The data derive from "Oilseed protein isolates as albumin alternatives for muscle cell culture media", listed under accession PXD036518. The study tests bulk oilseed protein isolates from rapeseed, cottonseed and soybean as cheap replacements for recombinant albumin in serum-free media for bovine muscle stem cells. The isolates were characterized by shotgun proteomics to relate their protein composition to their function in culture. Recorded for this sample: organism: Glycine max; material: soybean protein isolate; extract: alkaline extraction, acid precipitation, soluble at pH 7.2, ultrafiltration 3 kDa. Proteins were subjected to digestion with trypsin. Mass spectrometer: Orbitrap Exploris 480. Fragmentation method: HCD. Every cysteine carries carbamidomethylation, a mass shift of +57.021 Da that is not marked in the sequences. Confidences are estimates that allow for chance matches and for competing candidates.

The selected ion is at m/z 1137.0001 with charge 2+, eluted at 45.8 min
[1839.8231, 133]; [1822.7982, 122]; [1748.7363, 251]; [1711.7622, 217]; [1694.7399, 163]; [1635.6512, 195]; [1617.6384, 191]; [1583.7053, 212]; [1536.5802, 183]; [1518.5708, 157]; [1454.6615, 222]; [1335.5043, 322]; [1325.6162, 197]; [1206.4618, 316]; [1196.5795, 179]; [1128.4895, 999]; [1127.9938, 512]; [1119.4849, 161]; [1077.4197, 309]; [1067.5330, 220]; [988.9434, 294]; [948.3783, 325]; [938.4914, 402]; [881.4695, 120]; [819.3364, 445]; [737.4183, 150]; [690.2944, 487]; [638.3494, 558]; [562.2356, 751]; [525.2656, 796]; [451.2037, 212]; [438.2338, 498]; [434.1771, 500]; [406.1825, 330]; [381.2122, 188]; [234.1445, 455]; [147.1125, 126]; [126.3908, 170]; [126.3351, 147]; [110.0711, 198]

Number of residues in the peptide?
It contains 21 residues.

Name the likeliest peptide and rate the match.
* (pyro)-QGQHQQEEEEEGGSVLSGFSK (99%)

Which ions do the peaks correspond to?
y1 147.1125, y2 234.1445, y3 381.2122, y4 438.2338, y5 525.2656, y6 638.3494, y7 737.4183, y9 881.4695, y10 938.4914, y11 1067.5330, y12 1196.5795, y13 1325.6162, y14 1454.6615, y15 1583.7053, y16 1711.7622, y17 1839.8231, y18++ 988.9434, b4 434.1771, b5 562.2356, b6 690.2944, b7 819.3364, b8 948.3783, b9 1077.4197, b10 1206.4618, b11 1335.5043, b14 1536.5802, b15 1635.6512, b16 1748.7363, y16-NH3 1694.7399, y17-NH3 1822.7982, b14-H2O 1518.5708, b15-H2O 1617.6384, a4 406.1825, p-H2O++ 1127.9938, p-NH3++ 1128.4895, internal GQHQ 451.2037, Imm-H 110.0711

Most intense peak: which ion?
m/z 1128.4895, ion p-NH3++, the whole peptide after loss of ammonia.

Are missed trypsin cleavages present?
Count: 0.